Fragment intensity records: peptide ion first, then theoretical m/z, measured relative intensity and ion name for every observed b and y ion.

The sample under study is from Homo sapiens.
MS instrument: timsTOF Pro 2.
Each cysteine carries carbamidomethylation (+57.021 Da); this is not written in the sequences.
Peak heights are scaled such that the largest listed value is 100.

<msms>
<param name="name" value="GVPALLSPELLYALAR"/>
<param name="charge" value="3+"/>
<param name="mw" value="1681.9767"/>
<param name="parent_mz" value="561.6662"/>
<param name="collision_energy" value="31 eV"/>
<mz>246.156 297.174 359.240 430.277 566.822 593.341 638.387 706.425 763.951 819.509 864.483 948.551 977.567 1045.604</mz>
<h>44 56 56 100 60 65 45 36 42 52 13 26 33 30</h>
<annotation>"y2" "y5^2" "y3" "y4" "y10^2" "y5" "b7" "y6" "y14^2" "y7" "b9" "y8" "b10" "y9"</annotation>
</msms>

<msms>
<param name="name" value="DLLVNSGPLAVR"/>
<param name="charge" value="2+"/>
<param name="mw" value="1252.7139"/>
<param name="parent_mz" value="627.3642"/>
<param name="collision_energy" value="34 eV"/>
<mz>229.118 342.202 345.224 441.271 458.309 555.314 555.361 612.383 642.346 699.415 796.420 813.458 912.526 1025.610</mz>
<h>64 98 49 50 57 46 61 12 58 38 46 100 44 41</h>
<annotation>"b2" "b3" "y3" "b4" "y4" "b5" "y5" "y6" "b6" "y7" "b8" "y8" "y9" "y10"</annotation>
</msms>

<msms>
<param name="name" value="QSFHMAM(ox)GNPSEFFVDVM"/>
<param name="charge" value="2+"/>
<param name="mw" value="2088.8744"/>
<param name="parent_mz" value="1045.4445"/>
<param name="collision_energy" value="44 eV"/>
<mz>463.222 610.291 631.266 702.303 757.359 849.338 1020.403 1241.551</mz>
<h>73 100 51 52 40 79 47 64</h>
<annotation>"y4" "y5" "b5" "b6" "y6" "b7" "b9" "y11"</annotation>
</msms>

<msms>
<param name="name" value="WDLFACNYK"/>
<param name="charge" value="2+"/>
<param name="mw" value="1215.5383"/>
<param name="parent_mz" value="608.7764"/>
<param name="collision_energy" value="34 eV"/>
<mz>302.114 310.176 415.198 424.219 562.266 584.250 655.287 802.355 907.377 915.439 1030.466</mz>
<h>88 36 85 22 63 44 100 70 27 72 37</h>
<annotation>"b2" "y2" "b3" "y3" "b4" "y4" "y5" "y6" "b7" "y7" "y8"</annotation>
</msms>

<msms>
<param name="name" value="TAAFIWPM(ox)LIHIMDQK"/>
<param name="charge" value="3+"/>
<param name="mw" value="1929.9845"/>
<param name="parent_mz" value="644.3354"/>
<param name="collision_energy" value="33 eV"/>
<mz>391.198 521.239 572.796 621.323 714.362 771.382 879.957 1241.638</mz>
<h>88 41 85 59 100 33 48 37</h>
<annotation>"b4" "y4" "y9^2" "y10^2" "y11^2" "y6" "y14^2" "y10"</annotation>
</msms>

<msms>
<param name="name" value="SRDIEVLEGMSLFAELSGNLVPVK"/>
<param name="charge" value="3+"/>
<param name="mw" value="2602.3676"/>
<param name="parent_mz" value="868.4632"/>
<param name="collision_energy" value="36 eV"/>
<mz>246.181 343.234 472.251 555.386 601.294 609.295 637.361 669.429 726.451 774.890 813.446 813.483 839.411 926.567 939.469 942.489 967.980 999.511 1055.609 1081.544 1126.647 1130.551 1131.078 1180.625 1229.138 1273.715 1477.736</mz>
<h>20 100 19 20 16 32 30 13 5 14 24 39 33 27 26 18 26 19 26 32 30 15 19 15 22 9 15</h>
<annotation>"y2" "y3" "b4" "y5" "b5" "b11^2" "y12^2" "y6" "y7" "b14^2" "b7" "y8" "b15^2" "y9" "b17^2" "b8" "b18^2" "b9" "y10" "b20^2" "y11" "b10" "b21^2" "y22^2" "b23^2" "y12" "b13"</annotation>
</msms>

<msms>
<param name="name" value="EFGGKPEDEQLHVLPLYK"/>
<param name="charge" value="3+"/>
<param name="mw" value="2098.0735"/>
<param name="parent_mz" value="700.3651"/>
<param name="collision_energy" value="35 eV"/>
<mz>277.118 310.176 519.256 520.313 559.243 615.786 616.309 633.397 684.315 732.465 733.849 790.391 790.920 838.918 860.378 869.524 895.460 911.989 982.608 989.421 1117.480 1239.710</mz>
<h>44 30 27 100 42 50 23 32 24 35 29 36 30 30 35 24 32 27 14 24 33 17</h>
<annotation>"b2" "y2" "b5" "y4" "b10^2" "b11^2" "b6" "y5" "b12^2" "y6" "b13^2" "b14^2" "y13^2" "b15^2" "b8" "y7" "b16^2" "y16^2" "y8" "b9" "b10" "y10"</annotation>
</msms>

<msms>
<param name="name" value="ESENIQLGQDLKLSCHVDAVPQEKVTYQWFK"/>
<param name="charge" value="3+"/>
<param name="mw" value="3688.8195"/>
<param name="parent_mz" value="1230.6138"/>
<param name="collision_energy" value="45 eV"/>
<mz>486.253 1231.603 1346.184 1409.706 1410.213</mz>
<h>86 90 46 100 93</h>
<annotation>"y7^2" "b22^2" "y22^2" "b25^2" "y23^2"</annotation>
</msms>